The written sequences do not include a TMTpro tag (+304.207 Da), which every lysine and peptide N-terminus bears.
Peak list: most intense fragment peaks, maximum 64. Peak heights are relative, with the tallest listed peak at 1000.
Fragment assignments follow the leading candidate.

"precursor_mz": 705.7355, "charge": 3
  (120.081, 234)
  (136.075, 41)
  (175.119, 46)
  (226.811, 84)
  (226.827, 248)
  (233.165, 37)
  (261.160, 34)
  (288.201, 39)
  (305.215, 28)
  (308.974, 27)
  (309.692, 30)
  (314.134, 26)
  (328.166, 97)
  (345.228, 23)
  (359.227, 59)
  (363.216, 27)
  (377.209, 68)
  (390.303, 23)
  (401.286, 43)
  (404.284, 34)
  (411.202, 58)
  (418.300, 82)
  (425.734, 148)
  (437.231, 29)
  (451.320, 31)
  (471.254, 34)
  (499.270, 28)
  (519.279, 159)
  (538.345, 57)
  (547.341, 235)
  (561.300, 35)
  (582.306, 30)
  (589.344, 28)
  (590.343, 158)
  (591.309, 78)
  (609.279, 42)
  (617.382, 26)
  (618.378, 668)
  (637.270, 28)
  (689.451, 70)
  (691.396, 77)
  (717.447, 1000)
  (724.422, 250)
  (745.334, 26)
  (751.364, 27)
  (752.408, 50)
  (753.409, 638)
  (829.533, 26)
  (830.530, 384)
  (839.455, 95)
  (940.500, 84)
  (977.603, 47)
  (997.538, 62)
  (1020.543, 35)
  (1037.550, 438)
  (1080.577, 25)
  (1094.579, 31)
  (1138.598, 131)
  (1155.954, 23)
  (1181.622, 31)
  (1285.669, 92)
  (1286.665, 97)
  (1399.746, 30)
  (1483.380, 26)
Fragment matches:
  120.081 F immonium
  175.119 y1
  261.160 y4-NH3^2
  288.201 y2
  305.215 intact tag
  314.134 int. PTD
  390.303 a1
  401.286 y3
  418.300 b1
  437.231 int. WHL
  519.279 y8^2
  538.345 y4
  547.341 b2
  618.378 b3
  637.270 int. PTDWH
  689.451 a4
  717.447 b4
  724.422 y5
  830.530 b5
  839.455 y6
  940.500 y7
  977.603 b6
  1037.550 y8
  1138.598 y9
  1285.669 y10
  1286.665 y10 13C
Peptide: LEAVIFTPTDWHLLR
Match confidence: 99%
Alternatives: none close
Modifications: only the fixed ones | Precursor error: -0.1 ppm | Bond coverage: 14 of 14 | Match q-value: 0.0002 | Neutral mass: 2114.185 Da

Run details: Proteolysis: trypsin. The instrument used was Orbitrap Fusion Lumos.